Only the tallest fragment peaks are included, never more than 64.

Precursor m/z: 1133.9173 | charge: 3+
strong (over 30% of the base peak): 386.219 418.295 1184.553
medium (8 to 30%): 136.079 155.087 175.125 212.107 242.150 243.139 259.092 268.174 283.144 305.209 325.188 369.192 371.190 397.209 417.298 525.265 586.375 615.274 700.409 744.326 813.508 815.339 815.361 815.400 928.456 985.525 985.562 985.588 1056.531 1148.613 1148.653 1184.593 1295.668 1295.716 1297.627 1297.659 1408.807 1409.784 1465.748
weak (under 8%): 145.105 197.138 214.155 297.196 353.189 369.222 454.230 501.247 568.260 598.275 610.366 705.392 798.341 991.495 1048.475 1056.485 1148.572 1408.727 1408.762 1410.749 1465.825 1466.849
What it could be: {"(+304.21)-LPANIGDYFLGPGLEQLIQQLAENDPNR": "99%"}
Mods: an iTRAQ 8-plex tag on the N-terminus
Theoretical neutral mass: 3398.7777 Da
Mass error: -14.0 ppm
Precursor neutral mass: 3398.730 Da
Order not fixed by the main ion series: P2-A3, N4-I5, G6-D7, P12-Q16, P26-R28
Ions assigned:
y3: 386.219
y4: 501.247
y5: 615.274
y6: 744.326
y7: 815.361
y8: 928.456
y10: 1184.553
y11: 1297.659
y12: 1410.749
b1: 418.295
b3: 586.375
b5: 813.508
b7: 985.562
b8: 1148.613
b9: 1295.716
b10: 1408.762
b11: 1465.825
y3-NH3: 369.192
y7-NH3: 798.341
internal QL-CO: 214.155
internal QL: 242.150
internal LGPG: 325.188
internal LEQ: 371.190
internal PGLE: 397.209
internal PGLEQ: 525.265

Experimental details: Origin (species): Arachis hypogaea. iTRAQ-labelled peptides pooled, fractionated by high-pH (pH 9.8) reversed-phase HPLC on a Prominence system, fractions analysed on a TripleTOF 5600. Enzyme: trypsin. The instrument used was TripleTOF 5600.